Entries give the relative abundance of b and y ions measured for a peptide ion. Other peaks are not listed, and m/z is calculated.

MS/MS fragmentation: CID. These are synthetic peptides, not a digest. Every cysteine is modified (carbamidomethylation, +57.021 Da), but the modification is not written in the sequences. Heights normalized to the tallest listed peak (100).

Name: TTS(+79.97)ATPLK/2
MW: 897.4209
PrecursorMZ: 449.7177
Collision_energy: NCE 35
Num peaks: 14
147.113 3 y1
203.103 11 b2
260.197 1 y2
348.670 2 y6^2
357.250 21 y3
370.101 7 b3
399.194 9 y7^2
441.138 100 b4
458.297 5 y4
529.334 4 y5
542.186 4 b5
696.333 29 y6
752.323 2 b7
797.380 3 y7

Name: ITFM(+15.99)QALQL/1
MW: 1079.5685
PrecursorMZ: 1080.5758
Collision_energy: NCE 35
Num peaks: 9
509.243 2 b4
572.340 3 y5
637.301 6 b5
708.339 27 b6
719.376 5 y6
821.423 47 b7
866.444 8 y7
949.481 100 b8
967.492 7 y8

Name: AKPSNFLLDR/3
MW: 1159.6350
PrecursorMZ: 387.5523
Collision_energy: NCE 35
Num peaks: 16
175.119 2 y1
200.139 8 b2
202.119 5 y3^2
258.661 12 y4^2
290.146 13 y2
323.171 15 b6^2
332.195 7 y5^2
379.713 48 b7^2
403.230 100 y3
436.255 3 b8^2
481.259 24 y8^2
498.267 5 b5
516.314 26 y4
645.336 16 b6
663.382 1 y5
758.420 2 b7

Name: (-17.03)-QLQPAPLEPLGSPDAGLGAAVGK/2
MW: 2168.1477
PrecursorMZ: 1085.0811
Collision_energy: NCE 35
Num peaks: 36
353.182 10 b3
374.240 3 y4
445.277 1 y5
450.235 11 b4
502.298 5 y6
521.272 24 b5
550.291 3 y13^2
615.382 1 y7
618.325 3 b6
655.359 1 y15^2
672.404 6 y8
719.880 2 y16^2
731.409 9 b7
743.441 4 y9
824.949 64 y18^2
858.468 2 y10
860.451 21 b8
908.994 100 y20^2
955.521 37 y11
957.504 5 b9
973.023 6 y21^2
1029.565 2 y22^2
1042.553 12 y12
1070.588 3 b10
1099.574 20 y13
1127.609 2 b11
1214.642 6 b12
1309.711 82 y15
1311.694 20 b13
1438.754 18 y16
1497.758 2 b15
1648.891 16 y18
1667.864 3 b17
1795.922 2 b19
1866.960 1 b20
1966.028 2 b21

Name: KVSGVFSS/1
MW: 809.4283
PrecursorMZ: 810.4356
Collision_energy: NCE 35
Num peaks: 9
315.203 12 b3
340.150 3 y3
372.224 2 b4
471.293 93 b5
496.240 7 y5
583.272 24 y6
618.361 78 b6
682.341 8 y7
705.393 100 b7

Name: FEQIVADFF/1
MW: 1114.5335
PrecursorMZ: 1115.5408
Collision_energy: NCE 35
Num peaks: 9
405.177 4 b3
518.261 4 b4
598.287 3 y5
617.329 12 b5
688.366 10 b6
711.371 1 y6
803.393 22 b7
839.430 4 y7
950.462 100 b8

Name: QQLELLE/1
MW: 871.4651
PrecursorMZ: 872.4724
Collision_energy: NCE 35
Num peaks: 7
370.208 6 b3
374.229 2 y3
499.251 12 b4
503.271 3 y4
612.335 40 b5
616.355 10 y5
725.419 100 b6

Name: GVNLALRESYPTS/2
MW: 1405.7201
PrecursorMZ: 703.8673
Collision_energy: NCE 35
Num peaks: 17
304.150 41 y3
362.727 1 b7^2
455.261 2 b5
467.214 22 y4
552.296 2 b10^2
568.345 3 b6
600.822 4 b11^2
625.822 1 y11^2
651.346 10 b12^2
683.288 2 y6
724.446 6 b7
839.389 7 y7
853.489 3 b8
940.521 41 b9
952.473 6 y8
1023.511 4 y9
1103.584 100 b10